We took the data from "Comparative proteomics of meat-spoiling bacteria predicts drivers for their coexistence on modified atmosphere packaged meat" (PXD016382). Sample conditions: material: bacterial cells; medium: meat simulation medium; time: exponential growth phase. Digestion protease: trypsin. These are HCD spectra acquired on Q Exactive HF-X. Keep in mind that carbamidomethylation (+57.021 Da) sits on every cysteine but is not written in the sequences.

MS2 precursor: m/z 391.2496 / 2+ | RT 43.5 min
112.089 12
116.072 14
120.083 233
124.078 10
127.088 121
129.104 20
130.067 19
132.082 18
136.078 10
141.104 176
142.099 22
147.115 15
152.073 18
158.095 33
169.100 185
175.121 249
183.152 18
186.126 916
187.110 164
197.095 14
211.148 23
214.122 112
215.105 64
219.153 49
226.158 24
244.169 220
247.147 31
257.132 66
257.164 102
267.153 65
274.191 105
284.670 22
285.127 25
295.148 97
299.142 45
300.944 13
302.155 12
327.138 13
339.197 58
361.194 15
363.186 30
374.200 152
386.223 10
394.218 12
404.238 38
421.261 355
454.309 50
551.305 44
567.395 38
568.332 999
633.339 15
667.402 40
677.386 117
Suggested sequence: DVIPIPK
Match probability: 90%
Modified residues: none | Elemental formula: C37H64N8O10 | Precursor error: +12.9 ppm | Cleavages seen: 4 of 6
Assignments: 147.115 -> y1, 244.169 -> y2, 454.309 -> y4, 567.395 -> y5, 215.105 -> b2, 129.104 -> y1-H2O, 226.158 -> y2-H2O, 197.095 -> b2-H2O, 187.110 -> a2